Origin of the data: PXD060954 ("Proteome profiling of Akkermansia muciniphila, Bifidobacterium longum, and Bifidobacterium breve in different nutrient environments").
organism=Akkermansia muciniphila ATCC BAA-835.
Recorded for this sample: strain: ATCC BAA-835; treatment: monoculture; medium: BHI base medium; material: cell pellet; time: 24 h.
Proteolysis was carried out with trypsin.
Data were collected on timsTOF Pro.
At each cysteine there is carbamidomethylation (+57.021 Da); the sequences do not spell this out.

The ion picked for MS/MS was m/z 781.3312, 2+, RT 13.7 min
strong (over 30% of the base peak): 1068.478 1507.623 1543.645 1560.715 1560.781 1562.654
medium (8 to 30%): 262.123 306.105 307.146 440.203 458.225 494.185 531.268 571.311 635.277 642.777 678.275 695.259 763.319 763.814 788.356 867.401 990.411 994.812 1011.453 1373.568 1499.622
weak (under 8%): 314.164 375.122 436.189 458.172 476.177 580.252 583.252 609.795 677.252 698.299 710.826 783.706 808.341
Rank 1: TSSW(+31.99)GGSLGNFECK, probability 90%
Bond coverage: 8 of 13
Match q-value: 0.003
Species: Akkermansia muciniphila
Neutral mass: 1560.648 Da
Interpreted peaks:
307.146	y2
436.189	y3
476.177	b4-H2O
494.185	b4
583.252	y4
677.252	b7-H2O
678.275	y12-H2O 2+
695.259	b7
808.341	b8
867.401	y7
1011.453	y9
1068.478	y10
1373.568	y12